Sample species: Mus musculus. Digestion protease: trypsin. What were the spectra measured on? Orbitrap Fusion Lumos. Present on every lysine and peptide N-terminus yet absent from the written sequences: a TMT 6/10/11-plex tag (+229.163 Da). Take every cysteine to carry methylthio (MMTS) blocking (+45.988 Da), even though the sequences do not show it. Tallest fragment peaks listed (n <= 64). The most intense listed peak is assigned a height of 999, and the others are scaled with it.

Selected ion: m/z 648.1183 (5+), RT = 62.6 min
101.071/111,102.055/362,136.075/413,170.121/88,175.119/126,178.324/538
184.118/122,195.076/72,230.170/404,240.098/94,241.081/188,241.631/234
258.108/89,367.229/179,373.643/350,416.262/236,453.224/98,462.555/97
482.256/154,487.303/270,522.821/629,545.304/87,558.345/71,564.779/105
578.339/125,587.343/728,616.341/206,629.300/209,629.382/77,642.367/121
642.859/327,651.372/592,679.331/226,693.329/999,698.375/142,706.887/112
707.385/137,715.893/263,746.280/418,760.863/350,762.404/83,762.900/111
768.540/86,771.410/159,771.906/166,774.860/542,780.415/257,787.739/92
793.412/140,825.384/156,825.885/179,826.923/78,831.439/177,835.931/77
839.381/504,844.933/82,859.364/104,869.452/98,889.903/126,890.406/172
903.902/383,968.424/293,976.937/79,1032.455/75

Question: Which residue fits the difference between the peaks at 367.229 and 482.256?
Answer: A difference of 115.027 is observed; it matches aspartate (D), residue mass 115.027.

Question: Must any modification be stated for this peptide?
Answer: Modifications to report: none.

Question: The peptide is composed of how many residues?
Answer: A total of 22 residues.

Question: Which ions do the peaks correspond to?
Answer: 101.071 -> imm Q; 102.055 -> imm E; 136.075 -> imm Y; 175.119 -> y1; 184.118 -> b1++; 230.170 -> whole tag; 240.098 -> int EQ-H2O; 241.631 -> b2++; 258.108 -> int EQ; 367.229 -> b1; 373.643 -> b4++; 416.262 -> y3; 462.555 -> b9+++; 482.256 -> b2; 487.303 -> y6++; 522.821 -> y7++; 545.304 -> y4; 558.345 -> int EAK; 564.779 -> b7++; 578.339 -> y8-H2O++; 587.343 -> y8++; 616.341 -> y5; 629.300 -> b8++; 629.382 -> int EAKA; 642.367 -> y9-H2O++; 642.859 -> y9-NH3++; 651.372 -> y9++; 693.329 -> b9++; 706.887 -> y10-H2O++; 707.385 -> y10-NH3++; 715.893 -> y10++; 746.280 -> b4; 771.410 -> y11-H2O++; 771.906 -> y11-NH3++; 774.860 -> b10++; 780.415 -> y11++; 793.412 -> y17+++; 835.931 -> y12-H2O++; 839.381 -> b11++; 844.933 -> y12++; 859.364 -> b5; 869.452 -> y19+++; 903.902 -> b12++; 968.424 -> b13++; 1032.455 -> b14++

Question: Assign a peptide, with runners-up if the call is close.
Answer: HDCDLLREQYEEEQEAKAELQR (firm)